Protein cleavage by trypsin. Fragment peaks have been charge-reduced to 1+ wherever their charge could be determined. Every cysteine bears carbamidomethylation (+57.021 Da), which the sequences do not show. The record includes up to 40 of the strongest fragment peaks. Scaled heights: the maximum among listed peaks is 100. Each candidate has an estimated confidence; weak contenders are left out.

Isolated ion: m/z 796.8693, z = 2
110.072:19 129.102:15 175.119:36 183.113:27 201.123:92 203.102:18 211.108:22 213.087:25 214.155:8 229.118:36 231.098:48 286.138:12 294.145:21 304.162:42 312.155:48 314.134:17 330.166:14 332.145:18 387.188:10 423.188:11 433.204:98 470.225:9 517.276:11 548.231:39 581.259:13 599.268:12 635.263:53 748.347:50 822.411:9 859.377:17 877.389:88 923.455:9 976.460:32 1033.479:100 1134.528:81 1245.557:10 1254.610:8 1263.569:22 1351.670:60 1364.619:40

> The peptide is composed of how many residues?
A total of 14 residues.

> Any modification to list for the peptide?
Yes, it has deamidation on N11.

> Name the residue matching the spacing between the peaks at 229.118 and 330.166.
The difference is 101.048, which corresponds to threonine (T), residue mass 101.048.

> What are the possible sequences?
{"EVTETGVELSN(deam)EER": "99%"}

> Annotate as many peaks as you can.
175.119 = y1, 201.123 = a2, 203.102 = int TE-CO, 211.108 = b2-H2O, 213.087 = int TE-H2O, 229.118 = b2, 231.098 = int TE, 286.138 = int GVE, 304.162 = y2, 312.155 = b3-H2O, 314.134 = int TET-H2O, 330.166 = b3, 332.145 = int TET, 387.188 = int ETGV, 433.204 = y3, 548.231 = y4, 599.268 = b6-H2O, 635.263 = y5, 748.347 = y6, 859.377 = y7-H2O, 877.389 = y7, 976.460 = y8, 1033.479 = y9, 1134.528 = y10, 1245.557 = y11-H2O, 1263.569 = y11, 1364.619 = y12

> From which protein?
14-3-3 protein zeta (SFRICE_004363, A0A2H1VZS1, Spodoptera frugiperda), residues 30 to 43 (not unique: other genes encoding it, 2).